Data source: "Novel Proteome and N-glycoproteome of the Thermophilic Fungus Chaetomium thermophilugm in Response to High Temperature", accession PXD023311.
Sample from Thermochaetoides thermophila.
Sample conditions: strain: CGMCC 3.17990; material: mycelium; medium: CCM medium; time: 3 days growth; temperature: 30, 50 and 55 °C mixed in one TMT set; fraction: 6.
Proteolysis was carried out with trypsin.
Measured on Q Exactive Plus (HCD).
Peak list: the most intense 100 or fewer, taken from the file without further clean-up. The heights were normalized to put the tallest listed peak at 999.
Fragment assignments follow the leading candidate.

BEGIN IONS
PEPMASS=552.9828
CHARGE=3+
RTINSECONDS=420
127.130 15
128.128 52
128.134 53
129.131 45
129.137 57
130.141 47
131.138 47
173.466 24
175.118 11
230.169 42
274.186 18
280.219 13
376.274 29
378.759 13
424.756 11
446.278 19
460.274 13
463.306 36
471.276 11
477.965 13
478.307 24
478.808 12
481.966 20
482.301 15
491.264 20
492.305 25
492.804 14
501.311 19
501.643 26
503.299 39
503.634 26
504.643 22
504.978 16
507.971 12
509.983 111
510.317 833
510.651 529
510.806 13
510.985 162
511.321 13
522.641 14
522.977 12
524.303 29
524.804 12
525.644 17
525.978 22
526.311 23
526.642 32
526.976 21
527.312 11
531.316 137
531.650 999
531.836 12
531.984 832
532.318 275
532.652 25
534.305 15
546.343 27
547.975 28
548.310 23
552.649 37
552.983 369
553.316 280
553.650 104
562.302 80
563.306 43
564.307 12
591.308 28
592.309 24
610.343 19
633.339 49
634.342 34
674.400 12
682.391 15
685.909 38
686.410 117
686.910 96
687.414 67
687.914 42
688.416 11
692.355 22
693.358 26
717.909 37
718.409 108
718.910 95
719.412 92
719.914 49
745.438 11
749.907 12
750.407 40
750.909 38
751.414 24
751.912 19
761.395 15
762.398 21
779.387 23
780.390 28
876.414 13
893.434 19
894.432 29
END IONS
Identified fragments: 376.274 [y1] | 463.306 [y2] | 610.343 [y3] | 424.756 [b4^2+] | 460.274 [b5^2+] | 524.303 [b6^2+] | 446.278 [y2-17] | 546.343 [y3-64] | 674.400 [y4-64] | 745.438 [y5-64] | 531.650 [precursor-64^3+] | 552.983 [precursor^3+] | 230.169 [whole tag] | 127.130 [reporter] | 128.128 [reporter] | 128.134 [reporter] | 129.131 [reporter] | 129.137 [reporter] | 130.141 [reporter] | 131.138 [reporter] | 524.804 [b6^2+ isotope] | 531.984 [precursor-64^3+ isotope] | 532.318 [precursor-64^3+ 2nd isotope] | 532.652 [precursor-64^3+ 3rd isotope] | 553.316 [precursor^3+ isotope] | 553.650 [precursor^3+ 2nd isotope]
Assignment: [+229.1629]-K[+229.1629]GGM[+15.9949]AQM[+15.9949]SK[+229.1629]
P(correct): 90%
Mods: a TMT 6/10/11-plex tag on the N-terminus, a TMT 6/10/11-plex tag on K1, oxidation on M4, oxidation on M7 and a TMT 6/10/11-plex tag on K9
Molecular formula: C61[13C]12H128N15[15N]3O20S2
Precursor mass error: -2.5 ppm
Bonds covered: 5 of 8
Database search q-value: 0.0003
Organism: Chaetomium thermophilum
Precursor neutral mass: 1655.927 Da
Order taken from the database: K1-M4